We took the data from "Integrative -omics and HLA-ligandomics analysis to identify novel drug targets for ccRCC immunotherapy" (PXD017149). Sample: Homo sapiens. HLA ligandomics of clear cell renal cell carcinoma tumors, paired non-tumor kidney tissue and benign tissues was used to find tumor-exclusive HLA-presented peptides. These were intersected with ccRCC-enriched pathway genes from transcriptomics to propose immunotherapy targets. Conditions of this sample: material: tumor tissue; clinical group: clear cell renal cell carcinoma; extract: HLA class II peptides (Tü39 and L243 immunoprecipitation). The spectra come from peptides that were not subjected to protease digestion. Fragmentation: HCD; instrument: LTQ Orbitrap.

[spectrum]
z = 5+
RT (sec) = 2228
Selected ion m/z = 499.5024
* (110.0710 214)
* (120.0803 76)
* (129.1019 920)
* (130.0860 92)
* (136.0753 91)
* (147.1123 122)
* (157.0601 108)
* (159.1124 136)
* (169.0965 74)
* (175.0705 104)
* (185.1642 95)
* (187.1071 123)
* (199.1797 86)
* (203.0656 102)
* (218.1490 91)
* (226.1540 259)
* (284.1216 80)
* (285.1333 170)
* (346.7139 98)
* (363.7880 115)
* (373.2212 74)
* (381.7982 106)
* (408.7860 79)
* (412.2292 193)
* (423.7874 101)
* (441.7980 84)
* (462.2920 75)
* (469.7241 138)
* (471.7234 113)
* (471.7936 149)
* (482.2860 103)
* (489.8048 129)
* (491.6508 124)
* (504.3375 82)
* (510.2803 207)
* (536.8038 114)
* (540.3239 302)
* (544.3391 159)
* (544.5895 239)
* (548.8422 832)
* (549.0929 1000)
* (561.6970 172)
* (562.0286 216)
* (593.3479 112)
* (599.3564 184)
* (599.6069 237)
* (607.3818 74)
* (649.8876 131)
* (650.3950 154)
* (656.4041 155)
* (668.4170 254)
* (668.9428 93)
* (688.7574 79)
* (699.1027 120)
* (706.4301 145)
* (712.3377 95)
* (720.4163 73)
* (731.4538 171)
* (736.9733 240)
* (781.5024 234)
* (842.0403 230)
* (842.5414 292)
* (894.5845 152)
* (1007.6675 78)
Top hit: VSDPKFHPLHSKIIIIKKGHAK
Est. probability: 0.99
Formula: C117H193N33O27
Monoisotopic mass: 2492.4744 Da
Source protein: Insulin-like growth factor-binding protein 3 (IGFBP3, P17936)
Residues: 160-181
Protein's organism: Homo sapiens
Fragment ions:
- 110.07: imm. H
- 120.08: imm. F
- 129.10: y1-H2O
- 130.09: y1-NH3
- 147.11: y1
- 159.11: a2
- 169.10: b2-H2O
- 187.11: b2
- 218.15: y2
- 284.12: b3-H2O
- 373.22: internal PKF
- 412.23: y4
- 491.65: y13(3+)
- 504.34: y9(2+)
- 510.28: internal PKFH
- 540.32: y5
- 561.70: y15(3+)
- 562.03: y15(3+)+i
- 607.38: y16(3+)
- 656.40: y17(3+)
- 668.42: y6
- 699.10: y18(3+)
- 720.42: internal PKFHPL
- 731.45: y19(3+)
- 736.97: y13(2+)
- 781.50: y7
- 842.04: y15(2+)
- 842.54: y15(2+)+i
- 894.58: y8
- 1007.67: y9